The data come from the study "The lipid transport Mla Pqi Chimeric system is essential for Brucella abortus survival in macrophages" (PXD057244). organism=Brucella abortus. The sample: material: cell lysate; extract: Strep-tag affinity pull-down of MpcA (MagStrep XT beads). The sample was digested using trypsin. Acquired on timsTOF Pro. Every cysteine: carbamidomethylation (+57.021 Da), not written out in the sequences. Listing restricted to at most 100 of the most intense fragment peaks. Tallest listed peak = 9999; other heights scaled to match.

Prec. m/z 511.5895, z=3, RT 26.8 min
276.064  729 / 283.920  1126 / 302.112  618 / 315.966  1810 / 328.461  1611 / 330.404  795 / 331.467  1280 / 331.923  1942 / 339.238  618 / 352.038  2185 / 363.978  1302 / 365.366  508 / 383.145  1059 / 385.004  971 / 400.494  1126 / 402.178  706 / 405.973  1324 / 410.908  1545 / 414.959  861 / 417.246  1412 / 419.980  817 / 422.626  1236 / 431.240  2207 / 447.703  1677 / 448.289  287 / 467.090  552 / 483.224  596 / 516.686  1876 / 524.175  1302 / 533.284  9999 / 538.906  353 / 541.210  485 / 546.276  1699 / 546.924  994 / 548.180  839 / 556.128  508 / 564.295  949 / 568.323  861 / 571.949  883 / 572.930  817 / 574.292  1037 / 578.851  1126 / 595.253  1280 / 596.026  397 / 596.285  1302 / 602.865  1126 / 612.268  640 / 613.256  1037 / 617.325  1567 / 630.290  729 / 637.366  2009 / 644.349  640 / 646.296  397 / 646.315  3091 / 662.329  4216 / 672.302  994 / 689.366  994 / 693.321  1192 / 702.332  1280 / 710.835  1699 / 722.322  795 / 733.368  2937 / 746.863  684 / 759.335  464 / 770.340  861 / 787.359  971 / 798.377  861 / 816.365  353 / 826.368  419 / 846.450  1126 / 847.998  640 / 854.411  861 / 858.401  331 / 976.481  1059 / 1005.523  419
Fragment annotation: 533.284 [y4] | 662.329 [y5] | 733.368 [y6] | 431.240 [y7++] | 976.481 [y8] | 646.315 [y10++] | 672.302 [b5] | 854.411 [b7-NH3]
Suggested sequence: LQEWDKAEPNFR
Probability: 99%
Other possibilities: none close
Mass error: +3.1 ppm; Matched intensity: 28%; From protein: TPR domain protein (BruAb1_0425, Q57EW3); Location: 437-448; Protein's organism: Brucella abortus; Residues the ladder does not order: L1-Q2, E3-W4, P9-R12